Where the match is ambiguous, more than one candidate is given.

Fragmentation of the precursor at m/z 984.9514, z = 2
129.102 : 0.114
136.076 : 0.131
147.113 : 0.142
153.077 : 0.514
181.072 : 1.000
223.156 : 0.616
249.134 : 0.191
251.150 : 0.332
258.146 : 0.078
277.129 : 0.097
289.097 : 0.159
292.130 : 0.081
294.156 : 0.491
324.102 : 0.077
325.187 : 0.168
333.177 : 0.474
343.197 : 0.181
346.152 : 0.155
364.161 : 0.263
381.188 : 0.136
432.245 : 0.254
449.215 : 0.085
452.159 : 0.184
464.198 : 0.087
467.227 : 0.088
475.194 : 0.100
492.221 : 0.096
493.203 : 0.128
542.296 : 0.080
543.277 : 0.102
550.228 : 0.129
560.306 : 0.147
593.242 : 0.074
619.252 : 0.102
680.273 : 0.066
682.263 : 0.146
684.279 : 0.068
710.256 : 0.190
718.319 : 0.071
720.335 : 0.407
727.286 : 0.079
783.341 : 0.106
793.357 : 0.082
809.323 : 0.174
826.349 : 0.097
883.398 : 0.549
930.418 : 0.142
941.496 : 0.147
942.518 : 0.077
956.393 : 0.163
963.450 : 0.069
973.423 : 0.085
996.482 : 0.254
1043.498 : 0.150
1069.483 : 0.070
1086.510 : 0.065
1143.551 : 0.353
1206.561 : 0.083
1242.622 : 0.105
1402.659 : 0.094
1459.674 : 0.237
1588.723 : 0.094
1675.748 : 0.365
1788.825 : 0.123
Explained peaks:
b1 181.072
y7 883.398
a1 153.077
b2 294.156
y3 333.177
y6 720.335
y14 1675.748
y9 1143.551
y8 996.482
y4 432.245
y12 1459.674
YC(cam)Q internal 452.159
C(cam)Q internal 289.097
y5 560.306
y1 147.113
b3 381.188
immonium Y 136.076
y15 1788.825
y1-H2O 129.102
y10 1242.622
y5-NH3 543.277
b7 826.349
b4-H2O 492.221
y11 1402.659
y13 1588.723
GC(cam)VF internal 464.198
b8 973.423
y5-H2O 542.296
b6 727.286
y2-H2O 258.146
YC(cam) internal 324.102
b9 1086.510
Top hit: (carb)-HISEGC(cam)VFIYC(cam)QVGEK (high, 99%)
Modified residues: carbamylation on the N-terminus, carbamidomethylation on C6 and carbamidomethylation on C11
Monoisotopic mass: 1967.8870 Da
Precursor error: +0.6 ppm
Share of listed intensity explained: 61%
Backbone bonds with an ion: 14 of 15
Neutral mass: 1967.888 Da

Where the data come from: Taxon: Homo sapiens. The sample: clinical group: histologically normal; time: adult; material: CD4+ T cells; extract: basic reversed-phase peptide fractionation; method: basic reversed-phase fractionation, LTQ Orbitrap Elite; fraction: 09. Peptides were produced with trypsin as the protease. Fragmentation type: HCD.